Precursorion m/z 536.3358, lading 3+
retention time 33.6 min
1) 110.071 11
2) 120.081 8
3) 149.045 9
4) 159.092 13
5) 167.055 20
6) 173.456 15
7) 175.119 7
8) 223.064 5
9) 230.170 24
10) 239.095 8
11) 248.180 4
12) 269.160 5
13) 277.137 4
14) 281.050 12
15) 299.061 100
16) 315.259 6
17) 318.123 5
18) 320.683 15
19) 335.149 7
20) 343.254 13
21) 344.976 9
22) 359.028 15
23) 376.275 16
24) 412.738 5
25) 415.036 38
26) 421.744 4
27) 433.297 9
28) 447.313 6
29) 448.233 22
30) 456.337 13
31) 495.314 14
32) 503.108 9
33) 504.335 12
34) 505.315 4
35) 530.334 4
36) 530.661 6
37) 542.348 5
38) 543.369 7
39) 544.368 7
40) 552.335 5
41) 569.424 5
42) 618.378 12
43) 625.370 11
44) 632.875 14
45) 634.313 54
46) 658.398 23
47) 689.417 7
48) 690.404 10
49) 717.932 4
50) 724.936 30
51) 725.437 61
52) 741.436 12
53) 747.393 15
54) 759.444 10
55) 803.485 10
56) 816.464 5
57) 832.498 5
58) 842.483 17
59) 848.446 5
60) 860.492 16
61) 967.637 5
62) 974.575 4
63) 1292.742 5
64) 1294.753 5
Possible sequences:
1. (+229.16)-ILLLGLDNAGK(+229.16), carrying a sodium ion in place of a proton (+21.982 Da) at an undetermined site | speculative, 20%
2. (+229.16)-ILILGLDNAGK(+229.16) and a sodium ion in place of a proton (+21.982 Da), position not fixed by the fragments | speculative, 20%
I/L variants: identical fragment masses.
Precursor neutral mass: 1605.986 Da
Peak annotations under the best match:
1) 110.071 11 (none)
2) 120.081 8 (none)
3) 149.045 9 (none)
4) 159.092 13 (none)
5) 167.055 20 (none)
6) 173.456 15 (none)
7) 175.119 7 (none)
8) 223.064 5 (none)
9) 230.170 24 (tag ion)
10) 239.095 8 (none)
11) 248.180 4 (none)
12) 269.160 5 (none)
13) 277.137 4 (none)
14) 281.050 12 (none)
15) 299.061 100 (none)
16) 315.259 6 (a1+)
17) 318.123 5 (none)
18) 320.683 15 (none)
19) 335.149 7 (none)
20) 343.254 13 (b1+)
21) 344.976 9 (none)
22) 359.028 15 (none)
23) 376.275 16 (y1+)
24) 412.738 5 (none)
25) 415.036 38 (none)
26) 421.744 4 (none)
27) 433.297 9 (y2+)
28) 447.313 6 (none)
29) 448.233 22 (none)
30) 456.337 13 (b2+)
31) 495.314 14 (none)
32) 503.108 9 (none)
33) 504.335 12 (y3+)
34) 505.315 4 (none)
35) 530.334 4 (prec-H2O+++)
36) 530.661 6 (prec-NH3+++)
37) 542.348 5 (none)
38) 543.369 7 (none)
39) 544.368 7 (none)
40) 552.335 5 (none)
41) 569.424 5 (b3+)
42) 618.378 12 (y4+)
43) 625.370 11 (none)
44) 632.875 14 (y10++)
45) 634.313 54 (none)
46) 658.398 23 (none)
47) 689.417 7 (none)
48) 690.404 10 (none)
49) 717.932 4 (none)
50) 724.936 30 (none)
51) 725.437 61 (none)
52) 741.436 12 (none)
53) 747.393 15 (none)
54) 759.444 10 (none)
55) 803.485 10 (none)
56) 816.464 5 (none)
57) 832.498 5 (none)
58) 842.483 17 (none)
59) 848.446 5 (none)
60) 860.492 16 (none)
61) 967.637 5 (none)
62) 974.575 4 (none)
63) 1292.742 5 (none)
64) 1294.753 5 (none)

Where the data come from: The specimen is from Homo sapiens. Digestion of the proteins employed trypsin. Spectra were recorded on Orbitrap Fusion using HCD fragmentation.